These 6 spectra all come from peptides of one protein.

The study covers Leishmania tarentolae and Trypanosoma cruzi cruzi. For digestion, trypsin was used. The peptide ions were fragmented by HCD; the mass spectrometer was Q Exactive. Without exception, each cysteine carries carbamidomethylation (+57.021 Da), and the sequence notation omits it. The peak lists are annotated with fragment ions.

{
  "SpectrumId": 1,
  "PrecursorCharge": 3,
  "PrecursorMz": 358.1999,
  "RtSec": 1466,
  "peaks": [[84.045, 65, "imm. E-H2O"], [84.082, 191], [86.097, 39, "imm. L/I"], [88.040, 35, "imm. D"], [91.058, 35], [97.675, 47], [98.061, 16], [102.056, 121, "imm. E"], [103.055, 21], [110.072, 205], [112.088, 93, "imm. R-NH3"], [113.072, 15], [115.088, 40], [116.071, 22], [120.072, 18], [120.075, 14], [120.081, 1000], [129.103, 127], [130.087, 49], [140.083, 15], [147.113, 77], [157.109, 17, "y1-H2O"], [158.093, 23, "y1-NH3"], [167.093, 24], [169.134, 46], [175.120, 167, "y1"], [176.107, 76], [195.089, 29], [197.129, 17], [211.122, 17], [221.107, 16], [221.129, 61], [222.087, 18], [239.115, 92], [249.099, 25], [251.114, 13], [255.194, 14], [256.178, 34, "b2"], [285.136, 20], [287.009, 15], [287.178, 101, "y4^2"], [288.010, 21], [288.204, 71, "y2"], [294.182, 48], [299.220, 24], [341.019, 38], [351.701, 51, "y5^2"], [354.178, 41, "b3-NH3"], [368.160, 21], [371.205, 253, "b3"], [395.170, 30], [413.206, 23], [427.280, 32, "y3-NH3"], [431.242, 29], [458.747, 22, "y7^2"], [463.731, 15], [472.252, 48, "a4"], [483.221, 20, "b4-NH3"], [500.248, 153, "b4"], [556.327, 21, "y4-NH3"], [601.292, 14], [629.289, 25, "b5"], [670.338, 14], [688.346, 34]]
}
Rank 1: RVDEERLR
Probability correct: 99%

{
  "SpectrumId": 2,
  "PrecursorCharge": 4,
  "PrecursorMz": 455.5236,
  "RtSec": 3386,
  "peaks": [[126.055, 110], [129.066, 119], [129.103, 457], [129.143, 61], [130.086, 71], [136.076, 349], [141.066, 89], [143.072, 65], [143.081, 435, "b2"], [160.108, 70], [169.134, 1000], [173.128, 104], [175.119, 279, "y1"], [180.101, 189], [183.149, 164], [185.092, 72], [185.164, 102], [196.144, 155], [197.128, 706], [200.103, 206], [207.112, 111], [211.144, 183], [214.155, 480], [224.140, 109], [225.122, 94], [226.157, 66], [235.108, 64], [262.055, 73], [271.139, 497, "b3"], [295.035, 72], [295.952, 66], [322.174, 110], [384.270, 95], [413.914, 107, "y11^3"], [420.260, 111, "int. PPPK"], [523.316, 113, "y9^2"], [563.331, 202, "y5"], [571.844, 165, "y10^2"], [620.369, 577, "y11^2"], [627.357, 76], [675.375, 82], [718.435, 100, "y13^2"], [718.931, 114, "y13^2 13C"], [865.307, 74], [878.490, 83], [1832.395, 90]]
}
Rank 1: AAQLPVPPPKTRPPPPR
Probability correct: 99%

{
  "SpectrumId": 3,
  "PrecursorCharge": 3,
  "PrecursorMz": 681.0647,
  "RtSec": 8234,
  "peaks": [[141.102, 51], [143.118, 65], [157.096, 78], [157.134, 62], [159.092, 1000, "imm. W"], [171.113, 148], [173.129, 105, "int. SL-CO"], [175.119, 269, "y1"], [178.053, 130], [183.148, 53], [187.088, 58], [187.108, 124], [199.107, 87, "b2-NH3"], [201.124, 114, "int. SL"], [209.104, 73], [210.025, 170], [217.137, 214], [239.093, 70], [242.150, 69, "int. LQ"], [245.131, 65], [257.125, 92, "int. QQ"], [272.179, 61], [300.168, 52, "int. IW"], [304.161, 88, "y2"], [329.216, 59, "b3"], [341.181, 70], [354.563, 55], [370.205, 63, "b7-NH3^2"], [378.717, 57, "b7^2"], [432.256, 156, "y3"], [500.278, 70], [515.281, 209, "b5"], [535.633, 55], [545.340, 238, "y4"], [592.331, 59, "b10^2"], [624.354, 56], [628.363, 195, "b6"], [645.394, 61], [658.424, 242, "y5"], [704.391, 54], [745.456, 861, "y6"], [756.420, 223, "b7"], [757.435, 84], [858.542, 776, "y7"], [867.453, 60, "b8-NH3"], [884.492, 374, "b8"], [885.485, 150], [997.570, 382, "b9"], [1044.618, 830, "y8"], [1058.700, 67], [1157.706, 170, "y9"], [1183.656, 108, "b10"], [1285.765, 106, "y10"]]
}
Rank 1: KSLADLQQIWLSLLKER
Probability correct: 99%

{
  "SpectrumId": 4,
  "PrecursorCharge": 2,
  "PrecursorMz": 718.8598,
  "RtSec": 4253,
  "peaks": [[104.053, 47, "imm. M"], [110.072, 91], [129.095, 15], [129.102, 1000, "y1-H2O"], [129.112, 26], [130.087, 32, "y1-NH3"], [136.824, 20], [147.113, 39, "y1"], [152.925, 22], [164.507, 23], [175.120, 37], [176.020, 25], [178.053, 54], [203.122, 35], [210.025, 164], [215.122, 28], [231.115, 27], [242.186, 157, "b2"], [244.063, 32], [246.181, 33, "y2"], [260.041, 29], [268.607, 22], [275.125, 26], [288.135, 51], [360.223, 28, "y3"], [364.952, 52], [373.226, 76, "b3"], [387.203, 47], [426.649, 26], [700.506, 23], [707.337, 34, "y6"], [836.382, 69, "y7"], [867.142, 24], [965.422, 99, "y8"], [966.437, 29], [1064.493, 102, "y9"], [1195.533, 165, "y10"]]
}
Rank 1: LKMVEESMENVK
Probability correct: 99%

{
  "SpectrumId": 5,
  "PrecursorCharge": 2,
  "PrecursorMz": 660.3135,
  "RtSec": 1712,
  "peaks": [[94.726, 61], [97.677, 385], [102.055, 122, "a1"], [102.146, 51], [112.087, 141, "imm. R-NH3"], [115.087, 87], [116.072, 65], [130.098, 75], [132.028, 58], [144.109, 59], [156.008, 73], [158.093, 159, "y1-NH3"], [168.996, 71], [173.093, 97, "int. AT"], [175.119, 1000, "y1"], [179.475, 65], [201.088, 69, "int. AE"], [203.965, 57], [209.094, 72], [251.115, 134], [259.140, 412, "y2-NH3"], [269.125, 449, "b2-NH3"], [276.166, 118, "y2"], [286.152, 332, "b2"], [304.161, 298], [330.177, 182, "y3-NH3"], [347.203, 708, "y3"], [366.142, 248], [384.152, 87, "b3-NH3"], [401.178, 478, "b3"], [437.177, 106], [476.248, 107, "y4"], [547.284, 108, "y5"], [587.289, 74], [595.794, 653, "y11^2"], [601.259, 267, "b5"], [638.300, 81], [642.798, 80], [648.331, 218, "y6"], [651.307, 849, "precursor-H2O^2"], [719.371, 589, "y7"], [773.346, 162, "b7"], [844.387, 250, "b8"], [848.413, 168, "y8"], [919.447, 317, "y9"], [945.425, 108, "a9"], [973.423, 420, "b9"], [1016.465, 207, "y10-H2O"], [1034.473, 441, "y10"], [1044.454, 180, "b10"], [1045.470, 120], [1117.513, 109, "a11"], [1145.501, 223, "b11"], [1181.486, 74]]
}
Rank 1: ERDAEATAEATR
Probability correct: 99%

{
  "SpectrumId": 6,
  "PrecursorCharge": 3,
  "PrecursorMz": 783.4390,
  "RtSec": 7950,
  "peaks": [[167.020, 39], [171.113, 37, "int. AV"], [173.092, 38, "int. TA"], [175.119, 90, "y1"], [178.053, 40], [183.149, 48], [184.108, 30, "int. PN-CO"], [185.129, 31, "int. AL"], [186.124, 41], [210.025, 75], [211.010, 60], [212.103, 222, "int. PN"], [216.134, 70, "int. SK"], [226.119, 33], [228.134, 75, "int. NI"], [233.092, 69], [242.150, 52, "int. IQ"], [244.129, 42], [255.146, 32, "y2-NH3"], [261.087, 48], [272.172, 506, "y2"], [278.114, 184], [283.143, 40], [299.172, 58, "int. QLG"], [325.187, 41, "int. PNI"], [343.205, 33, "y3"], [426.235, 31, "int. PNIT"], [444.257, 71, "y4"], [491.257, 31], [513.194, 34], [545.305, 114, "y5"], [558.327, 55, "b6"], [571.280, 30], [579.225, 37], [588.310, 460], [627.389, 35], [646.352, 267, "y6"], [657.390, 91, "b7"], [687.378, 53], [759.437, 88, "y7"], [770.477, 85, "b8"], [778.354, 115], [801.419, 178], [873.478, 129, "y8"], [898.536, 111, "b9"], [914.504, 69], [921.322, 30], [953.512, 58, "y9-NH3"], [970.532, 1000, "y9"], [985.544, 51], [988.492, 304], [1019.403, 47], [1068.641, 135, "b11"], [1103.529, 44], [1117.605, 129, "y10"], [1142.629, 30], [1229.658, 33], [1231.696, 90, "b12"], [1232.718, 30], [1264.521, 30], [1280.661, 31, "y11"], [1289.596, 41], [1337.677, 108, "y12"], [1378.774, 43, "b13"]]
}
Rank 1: SALSKAVIQLGYFPNITTTAPR
Probability correct: 99%

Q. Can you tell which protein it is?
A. Large ribosomal subunit protein uL29m (LtaPh_0402500, A0A640K7U3, Leishmania tarentolae).

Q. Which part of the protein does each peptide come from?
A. KSLADLQQIWLSLLKER (42-58), LKMVEESMENVK (84-95), ERDAEATAEATR (100-111), RVDEERLR (148-155), AAQLPVPPPKTRPPPPR (261-277), SALSKAVIQLGYFPNITTTAPR (289-310).

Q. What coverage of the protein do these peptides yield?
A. Of the 480 residues in the protein, the peptides cover 88, or 18%.